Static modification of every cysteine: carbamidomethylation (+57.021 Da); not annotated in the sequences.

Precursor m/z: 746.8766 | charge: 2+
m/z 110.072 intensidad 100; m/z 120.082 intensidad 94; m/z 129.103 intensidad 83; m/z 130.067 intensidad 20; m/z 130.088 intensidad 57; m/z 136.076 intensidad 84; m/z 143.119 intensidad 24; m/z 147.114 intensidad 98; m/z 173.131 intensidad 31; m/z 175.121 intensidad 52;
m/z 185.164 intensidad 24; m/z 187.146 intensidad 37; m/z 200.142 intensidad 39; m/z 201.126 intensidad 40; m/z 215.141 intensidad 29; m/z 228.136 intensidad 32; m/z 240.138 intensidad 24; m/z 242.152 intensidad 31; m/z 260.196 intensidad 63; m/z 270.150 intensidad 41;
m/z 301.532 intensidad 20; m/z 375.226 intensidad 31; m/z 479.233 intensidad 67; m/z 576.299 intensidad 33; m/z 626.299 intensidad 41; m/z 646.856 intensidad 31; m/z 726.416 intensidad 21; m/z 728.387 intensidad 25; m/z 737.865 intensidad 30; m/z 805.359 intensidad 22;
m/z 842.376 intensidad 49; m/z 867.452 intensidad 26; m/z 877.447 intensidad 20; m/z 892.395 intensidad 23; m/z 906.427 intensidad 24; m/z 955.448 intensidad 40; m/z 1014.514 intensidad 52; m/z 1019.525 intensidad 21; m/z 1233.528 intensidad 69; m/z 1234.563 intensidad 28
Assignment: (+27.99)-ALEHFTDLYDIK (prob. 85%) / anything else (prob. 15%)
PTMs: formylation on the N-terminus
Molecular formula: C69H101N15O22
Error: +9.4 ppm
Share of listed intensity explained: 61%
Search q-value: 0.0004
Protein match: Clathrin heavy chain 1 (CLTC, Q00610)
Position in protein: 626-637
Ions assigned: 147.11 [y1], 260.20 [y2], 375.23 [y3], 867.45 [y7], 1014.51 [y8], 576.30 [y9^2+], 479.23 [b4], 626.30 [b5], 842.38 [b7], 955.45 [b8], 1233.53 [b10], 129.10 [y1-18], 130.09 [y1-17], 737.87 [p-18^2+], 110.07 [imm. H], 120.08 [imm. F], 136.08 [imm. Y]

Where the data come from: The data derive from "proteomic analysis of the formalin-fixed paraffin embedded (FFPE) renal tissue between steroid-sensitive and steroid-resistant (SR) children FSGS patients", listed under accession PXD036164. Organism of origin: Homo sapiens. Sample details: material: kidney biopsy, formalin-fixed paraffin-embedded; clinical group: focal segmental glomerulosclerosis (children). The proteins underwent trypsin digestion. Acquisition: HCD on Q Exactive HF.